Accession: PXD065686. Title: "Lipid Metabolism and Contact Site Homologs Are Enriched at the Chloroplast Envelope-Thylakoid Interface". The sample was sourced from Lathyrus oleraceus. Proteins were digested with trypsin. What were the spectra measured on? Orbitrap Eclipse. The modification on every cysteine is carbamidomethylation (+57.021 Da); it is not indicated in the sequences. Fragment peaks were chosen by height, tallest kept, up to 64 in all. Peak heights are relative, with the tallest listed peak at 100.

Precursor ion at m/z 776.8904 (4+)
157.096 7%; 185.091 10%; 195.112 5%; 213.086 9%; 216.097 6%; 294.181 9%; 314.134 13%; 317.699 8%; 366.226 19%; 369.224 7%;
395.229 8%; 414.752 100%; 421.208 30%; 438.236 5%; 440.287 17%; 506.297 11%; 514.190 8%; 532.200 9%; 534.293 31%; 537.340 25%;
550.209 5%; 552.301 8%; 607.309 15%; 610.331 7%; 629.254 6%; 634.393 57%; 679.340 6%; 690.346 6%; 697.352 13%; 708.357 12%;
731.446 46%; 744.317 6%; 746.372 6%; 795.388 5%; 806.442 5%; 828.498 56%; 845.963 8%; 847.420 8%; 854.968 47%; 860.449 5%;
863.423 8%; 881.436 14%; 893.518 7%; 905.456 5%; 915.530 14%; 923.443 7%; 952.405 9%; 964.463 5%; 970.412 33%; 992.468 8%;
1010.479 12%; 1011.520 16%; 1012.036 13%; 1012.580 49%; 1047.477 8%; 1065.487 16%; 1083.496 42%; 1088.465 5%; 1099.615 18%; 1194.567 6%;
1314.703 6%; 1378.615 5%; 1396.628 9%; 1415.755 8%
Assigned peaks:
y4: 440.287
y5: 537.340
y6: 634.393
y6++: 317.699
y7: 731.446
y7++: 366.226
y8: 828.498
y8++: 414.752
y9: 915.530
y10: 1012.580
y11: 1099.615
y13: 1314.703
y14: 1415.755
y16++: 806.442
y17++: 854.968
b7: 550.209
b9: 744.317
b11: 970.412
b12: 1083.496
b15: 1396.628
y17-H2O++: 845.963
b7-H2O: 532.200
b8-H2O: 629.254
b11-H2O: 952.405
b12-H2O: 1065.487
b15-H2O: 1378.615
internal SP-CO: 157.096
internal SP: 185.091
internal PP: 195.112
internal PD: 213.086
internal SQ: 216.097
internal PPV: 294.181
internal PDT: 314.134
internal TPPV: 395.229
internal PPPE: 421.208
internal PPPEI: 534.293
internal PDTPPV: 607.309
Suggested sequence: SGSGSSSPPPEIPDTPPVTSQSPSPPPPPPVK, very high
Elemental formula: C137H214N34O48; Precursor error: -0.8 ppm; Matched intensity: 78%; Bonds covered: 16 of 31; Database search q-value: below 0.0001; Taxon: Pisum sativum; Observed mass: 3103.532 Da; Stretches of unproven order: S1-S7, P10-E11, P13-T15, P17-V18, S20-Q21, P29-K32